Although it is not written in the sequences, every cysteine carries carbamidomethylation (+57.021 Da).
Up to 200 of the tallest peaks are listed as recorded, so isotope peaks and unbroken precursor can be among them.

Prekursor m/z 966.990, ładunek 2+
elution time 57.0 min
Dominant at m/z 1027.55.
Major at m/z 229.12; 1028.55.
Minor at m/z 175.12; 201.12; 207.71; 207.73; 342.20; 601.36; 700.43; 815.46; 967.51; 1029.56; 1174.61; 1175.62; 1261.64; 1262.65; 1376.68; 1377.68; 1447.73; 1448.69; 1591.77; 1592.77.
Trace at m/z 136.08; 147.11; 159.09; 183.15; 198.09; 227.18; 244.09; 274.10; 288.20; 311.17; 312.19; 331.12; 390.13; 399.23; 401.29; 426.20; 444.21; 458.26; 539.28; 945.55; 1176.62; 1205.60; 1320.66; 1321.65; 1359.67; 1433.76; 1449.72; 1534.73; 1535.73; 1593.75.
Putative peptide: DLIGSADSFPDDVAELLR (secure)
Monoisotopic mass: 1931.9476 Da
Explained intensity: 82%
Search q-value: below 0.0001
Assigned peaks:
175.12 y1
288.20 y2
401.29 y3
601.36 y5
700.43 y6
815.46 y7
1027.55 y9
1174.61 y10
1261.64 y11
1376.68 y12
1447.73 y13
1534.73 y14
1591.77 y15
229.12 b2
342.20 b3
399.23 b4
1359.67 y12-NH3
539.28 b6-H2O
201.12 a2
227.18 int(LI)
274.10 int(SAD)
331.12 int(GSAD)
1028.55 y9 13C
1029.56 y9 13C2
1175.62 y10 13C
1176.62 y10 13C2
1262.65 y11 13C
1377.68 y12 13C
1535.73 y14 13C
1592.77 y15 13C

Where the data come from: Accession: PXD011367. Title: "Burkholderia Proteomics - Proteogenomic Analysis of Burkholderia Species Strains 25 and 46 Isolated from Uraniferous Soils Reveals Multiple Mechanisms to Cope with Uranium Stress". Sample source (organism): Burkholderia sp. H5.7(2011). Sample conditions: strain: SRS-46; genome: SAMN08567954; material: cells; treatment: untreated (no uranium); dose: 0 µM uranium; time: 1 day; medium: 4 M medium with 0.04% yeast extract. The sample was digested using trypsin. The spectra were recorded on Q Exactive.